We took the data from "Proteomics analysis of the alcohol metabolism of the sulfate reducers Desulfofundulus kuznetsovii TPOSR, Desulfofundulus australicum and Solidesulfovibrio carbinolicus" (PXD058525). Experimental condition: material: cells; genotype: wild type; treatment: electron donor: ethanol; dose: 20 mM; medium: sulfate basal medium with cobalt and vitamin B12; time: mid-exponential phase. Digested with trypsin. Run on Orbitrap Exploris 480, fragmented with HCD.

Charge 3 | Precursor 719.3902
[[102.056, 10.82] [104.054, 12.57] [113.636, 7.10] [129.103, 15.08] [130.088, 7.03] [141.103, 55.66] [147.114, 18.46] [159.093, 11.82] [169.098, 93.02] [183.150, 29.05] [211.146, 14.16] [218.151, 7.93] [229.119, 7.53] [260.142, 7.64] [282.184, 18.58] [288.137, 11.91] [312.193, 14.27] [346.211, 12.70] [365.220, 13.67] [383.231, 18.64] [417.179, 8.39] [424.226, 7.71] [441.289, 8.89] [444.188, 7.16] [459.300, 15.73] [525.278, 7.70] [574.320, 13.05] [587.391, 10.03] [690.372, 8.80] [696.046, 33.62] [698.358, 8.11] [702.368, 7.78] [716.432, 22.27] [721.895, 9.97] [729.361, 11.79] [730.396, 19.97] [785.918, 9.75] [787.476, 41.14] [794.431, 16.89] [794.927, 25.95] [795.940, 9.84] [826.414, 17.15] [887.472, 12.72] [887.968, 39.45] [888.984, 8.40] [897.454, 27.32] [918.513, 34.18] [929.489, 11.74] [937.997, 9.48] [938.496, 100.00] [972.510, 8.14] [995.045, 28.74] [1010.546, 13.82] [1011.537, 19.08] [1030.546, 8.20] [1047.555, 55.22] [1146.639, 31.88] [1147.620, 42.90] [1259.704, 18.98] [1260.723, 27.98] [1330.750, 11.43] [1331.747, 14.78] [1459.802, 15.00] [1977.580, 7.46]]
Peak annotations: 147.11 -> y1; 218.15 -> y2; 346.21 -> y4; 459.30 -> y5; 587.39 -> y6; 716.43 -> y7; 787.48 -> y8; 918.51 -> y9; 1047.56 -> y10; 1146.64 -> y11; 1259.70 -> y12; 1330.75 -> y13; 794.43 -> y15++; 887.47 -> y16++; 938.00 -> y17++; 169.10 -> b2; 282.18 -> b3; 383.23 -> b4; 698.36 -> b6; 826.41 -> b7; 897.45 -> b8; 1010.55 -> b9; 129.10 -> y1-H2O; 130.09 -> y1-NH3; 1030.55 -> y10-NH3; 785.92 -> y15-NH3++; 929.49 -> y17-NH3++; 365.22 -> b4-H2O; 141.10 -> a2; 183.15 -> int(PI-CO); 211.15 -> int(PI); 229.12 -> int(VE); 260.14 -> int(TW-CO); 288.14 -> int(TW); 312.19 -> int(PIT); 417.18 -> int(TWE); 444.19 -> int(WEQ); 102.06 -> imm E; 104.05 -> imm M; 159.09 -> imm W; 794.93 -> y15++ iso1; 1331.75 -> y13 iso1
Sequence: APITWEQALVEMAEKLGAAK
Conf.: high
Next best: none close
PTMs: none
Molecular formula: C97H158N24O29S
Calculated mass: 2155.1347 Da
Error: +6.5 ppm
Share of listed intensity explained: 65%
Cleavage: one end was not made by the enzyme
Stretches of unproven order: A1-P2, G17-A18